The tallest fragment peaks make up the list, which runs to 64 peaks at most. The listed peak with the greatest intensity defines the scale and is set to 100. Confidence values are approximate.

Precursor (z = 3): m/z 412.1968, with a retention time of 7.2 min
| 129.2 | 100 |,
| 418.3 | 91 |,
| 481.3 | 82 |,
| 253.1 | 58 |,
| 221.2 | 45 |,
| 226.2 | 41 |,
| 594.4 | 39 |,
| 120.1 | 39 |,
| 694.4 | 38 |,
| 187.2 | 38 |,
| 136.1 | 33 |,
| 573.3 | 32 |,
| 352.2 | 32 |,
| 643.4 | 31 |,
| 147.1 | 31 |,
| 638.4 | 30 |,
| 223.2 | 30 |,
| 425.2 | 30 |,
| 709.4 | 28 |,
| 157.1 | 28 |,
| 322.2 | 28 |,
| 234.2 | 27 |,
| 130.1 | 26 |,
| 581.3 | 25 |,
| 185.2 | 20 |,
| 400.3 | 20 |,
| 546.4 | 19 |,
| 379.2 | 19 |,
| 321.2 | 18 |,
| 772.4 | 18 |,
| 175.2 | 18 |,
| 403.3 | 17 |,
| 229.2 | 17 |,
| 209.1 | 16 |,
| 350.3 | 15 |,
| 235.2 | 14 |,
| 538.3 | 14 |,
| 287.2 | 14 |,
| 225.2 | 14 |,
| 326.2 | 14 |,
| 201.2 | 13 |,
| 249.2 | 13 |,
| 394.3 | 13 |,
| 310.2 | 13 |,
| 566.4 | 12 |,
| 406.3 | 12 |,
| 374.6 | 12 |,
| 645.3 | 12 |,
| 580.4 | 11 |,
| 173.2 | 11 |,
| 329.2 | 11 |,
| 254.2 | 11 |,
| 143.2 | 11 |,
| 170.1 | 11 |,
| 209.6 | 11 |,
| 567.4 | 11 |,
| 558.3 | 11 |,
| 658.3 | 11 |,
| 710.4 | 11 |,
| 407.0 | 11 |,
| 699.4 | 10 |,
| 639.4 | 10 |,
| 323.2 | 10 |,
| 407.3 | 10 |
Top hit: TFTINHDSGDK
Match confidence: 90%
Competing matches: nothing close
Chemical formula: C52H79N15O20 | Cleavages seen: 5 of 10 | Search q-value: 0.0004 | Species: Nitrosopumilus maritimus | Measured neutral mass: 1233.569 Da
Fragment ions: 120.1 (Imm-F), 129.2 (y1-18), 147.1 (y1), 221.2 (a2), 249.2 (b2), 322.2 (a3), 350.3 (b3), 658.3 (y6), 772.4 (y7)

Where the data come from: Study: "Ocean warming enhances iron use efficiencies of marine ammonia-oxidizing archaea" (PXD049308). Taxon: Nitrosopumilus maritimus SCM1. The sample: strain: SCM1; material: whole cells; medium: trace metal clean medium with 1 mM ammonia. The proteins underwent trypsin digestion. The measurements were made on Orbitrap Fusion. Expect fragment mass errors of up to 0.5 m/z.